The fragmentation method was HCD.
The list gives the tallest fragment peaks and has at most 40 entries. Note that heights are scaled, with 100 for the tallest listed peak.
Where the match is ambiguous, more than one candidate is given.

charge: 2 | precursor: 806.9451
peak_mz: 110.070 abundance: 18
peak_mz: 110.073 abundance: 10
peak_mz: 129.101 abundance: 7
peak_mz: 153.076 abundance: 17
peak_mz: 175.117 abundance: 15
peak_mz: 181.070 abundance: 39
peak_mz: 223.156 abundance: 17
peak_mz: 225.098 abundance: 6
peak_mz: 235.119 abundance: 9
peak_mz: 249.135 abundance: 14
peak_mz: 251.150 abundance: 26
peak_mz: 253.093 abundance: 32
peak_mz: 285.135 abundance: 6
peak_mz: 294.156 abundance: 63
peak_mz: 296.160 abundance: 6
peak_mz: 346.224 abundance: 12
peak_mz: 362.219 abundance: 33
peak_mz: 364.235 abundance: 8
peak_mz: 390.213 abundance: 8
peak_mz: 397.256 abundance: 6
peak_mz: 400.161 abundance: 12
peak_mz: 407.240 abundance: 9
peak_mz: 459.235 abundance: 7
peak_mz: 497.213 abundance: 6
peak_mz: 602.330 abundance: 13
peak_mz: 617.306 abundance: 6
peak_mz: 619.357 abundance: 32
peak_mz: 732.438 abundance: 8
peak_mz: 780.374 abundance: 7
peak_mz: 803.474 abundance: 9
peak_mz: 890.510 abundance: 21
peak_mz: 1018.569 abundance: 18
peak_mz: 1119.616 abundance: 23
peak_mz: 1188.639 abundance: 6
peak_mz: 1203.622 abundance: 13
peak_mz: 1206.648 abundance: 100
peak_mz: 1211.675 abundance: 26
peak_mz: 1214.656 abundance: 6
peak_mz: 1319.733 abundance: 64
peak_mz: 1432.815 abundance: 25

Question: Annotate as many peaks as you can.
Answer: 175.12 -> y1, 619.36 -> y5, 732.44 -> y6, 803.47 -> y7, 890.51 -> y8, 1018.57 -> y9, 1119.62 -> y10, 1206.65 -> y11, 1319.73 -> y12, 1432.82 -> y13, 181.07 -> b1, 294.16 -> b2, 407.24 -> b3, 602.33 -> y5-NH3, 1188.64 -> y11-H2O, 153.08 -> a1, 110.07 -> imm. H

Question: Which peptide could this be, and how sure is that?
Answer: [Carbamyl]-HLISTQSAIPYALR
Assignment confidence: very strong, 99%

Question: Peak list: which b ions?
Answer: b1, b2 and b3.